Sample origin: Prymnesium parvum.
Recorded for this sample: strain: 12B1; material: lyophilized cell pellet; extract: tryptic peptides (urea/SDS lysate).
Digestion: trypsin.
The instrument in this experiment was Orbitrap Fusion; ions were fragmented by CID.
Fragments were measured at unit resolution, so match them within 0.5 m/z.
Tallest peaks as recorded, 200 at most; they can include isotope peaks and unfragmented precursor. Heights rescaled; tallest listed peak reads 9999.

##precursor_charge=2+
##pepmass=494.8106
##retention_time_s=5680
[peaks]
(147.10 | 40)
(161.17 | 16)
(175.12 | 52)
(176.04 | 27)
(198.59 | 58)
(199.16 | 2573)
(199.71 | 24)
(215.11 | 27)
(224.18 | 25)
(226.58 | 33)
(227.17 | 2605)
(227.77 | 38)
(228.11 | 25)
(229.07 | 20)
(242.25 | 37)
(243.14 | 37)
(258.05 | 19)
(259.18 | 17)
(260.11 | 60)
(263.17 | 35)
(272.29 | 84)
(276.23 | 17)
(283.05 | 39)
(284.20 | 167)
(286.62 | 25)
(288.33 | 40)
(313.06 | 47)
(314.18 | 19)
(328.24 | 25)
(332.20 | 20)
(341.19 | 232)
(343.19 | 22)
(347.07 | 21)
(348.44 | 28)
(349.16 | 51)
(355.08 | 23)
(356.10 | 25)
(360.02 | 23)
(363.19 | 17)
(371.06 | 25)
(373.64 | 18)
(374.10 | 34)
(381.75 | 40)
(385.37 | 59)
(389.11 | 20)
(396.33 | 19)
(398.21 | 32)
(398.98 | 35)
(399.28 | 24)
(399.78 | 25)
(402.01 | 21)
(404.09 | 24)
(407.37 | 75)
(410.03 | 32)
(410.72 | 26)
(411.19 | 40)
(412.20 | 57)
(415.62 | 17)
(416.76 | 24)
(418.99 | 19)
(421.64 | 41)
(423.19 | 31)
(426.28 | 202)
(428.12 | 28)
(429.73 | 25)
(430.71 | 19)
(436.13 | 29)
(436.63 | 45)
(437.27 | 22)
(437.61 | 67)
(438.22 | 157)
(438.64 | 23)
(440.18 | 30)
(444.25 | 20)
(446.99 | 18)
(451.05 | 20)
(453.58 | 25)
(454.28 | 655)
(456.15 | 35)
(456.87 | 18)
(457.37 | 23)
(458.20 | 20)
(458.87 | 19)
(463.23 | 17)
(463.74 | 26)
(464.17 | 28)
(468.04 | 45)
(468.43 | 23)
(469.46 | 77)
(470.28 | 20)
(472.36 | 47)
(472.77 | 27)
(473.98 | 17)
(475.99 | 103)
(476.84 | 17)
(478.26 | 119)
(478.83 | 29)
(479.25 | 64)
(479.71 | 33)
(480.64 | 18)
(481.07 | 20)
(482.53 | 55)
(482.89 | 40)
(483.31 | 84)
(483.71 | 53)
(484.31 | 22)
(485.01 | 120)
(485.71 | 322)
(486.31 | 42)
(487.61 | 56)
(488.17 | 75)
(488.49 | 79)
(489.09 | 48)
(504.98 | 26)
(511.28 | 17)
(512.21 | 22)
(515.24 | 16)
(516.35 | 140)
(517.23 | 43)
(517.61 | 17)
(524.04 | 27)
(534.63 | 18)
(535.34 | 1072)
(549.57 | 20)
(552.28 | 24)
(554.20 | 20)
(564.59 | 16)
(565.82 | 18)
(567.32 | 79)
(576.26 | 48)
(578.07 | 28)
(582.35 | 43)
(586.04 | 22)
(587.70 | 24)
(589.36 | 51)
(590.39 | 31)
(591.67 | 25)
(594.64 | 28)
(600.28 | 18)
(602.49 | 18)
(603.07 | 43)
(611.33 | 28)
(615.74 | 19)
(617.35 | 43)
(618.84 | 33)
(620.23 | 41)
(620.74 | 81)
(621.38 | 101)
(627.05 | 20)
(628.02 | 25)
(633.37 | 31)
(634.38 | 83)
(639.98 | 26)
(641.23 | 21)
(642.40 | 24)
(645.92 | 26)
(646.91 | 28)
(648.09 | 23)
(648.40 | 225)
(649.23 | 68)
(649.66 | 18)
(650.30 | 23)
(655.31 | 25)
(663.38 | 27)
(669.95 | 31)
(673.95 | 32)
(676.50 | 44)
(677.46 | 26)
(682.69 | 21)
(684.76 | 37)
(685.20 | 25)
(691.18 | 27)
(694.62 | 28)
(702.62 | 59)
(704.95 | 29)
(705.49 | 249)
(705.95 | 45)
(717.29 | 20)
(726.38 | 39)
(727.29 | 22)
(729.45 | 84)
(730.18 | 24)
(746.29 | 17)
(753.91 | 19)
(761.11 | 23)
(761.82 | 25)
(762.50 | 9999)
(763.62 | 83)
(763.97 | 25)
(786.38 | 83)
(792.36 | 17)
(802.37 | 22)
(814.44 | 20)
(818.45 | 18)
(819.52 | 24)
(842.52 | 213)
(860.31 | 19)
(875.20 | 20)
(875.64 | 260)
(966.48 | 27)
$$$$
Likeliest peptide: IIGGIGAFLK
Estimated confidence: 99%
Modifications: none | Calculated monoisotopic mass: 987.6117 Da | Cleavages seen: 6 of 9 | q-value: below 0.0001 | Observed mass: 987.607 Da | Stretches of unproven order: G6-L9
Fragment matches: 199.16 = a2+, 227.17 = b2+, 341.19 = b4+, 426.28 = a5+, 454.28 = b5+, 485.71 = precursor-H2O++, 535.34 = y5+, 648.40 = y6+, 649.23 = y6+ 13C, 705.49 = y7+, 762.50 = y8+, 763.62 = y8+ 13C, 842.52 = b9+, 875.64 = y9+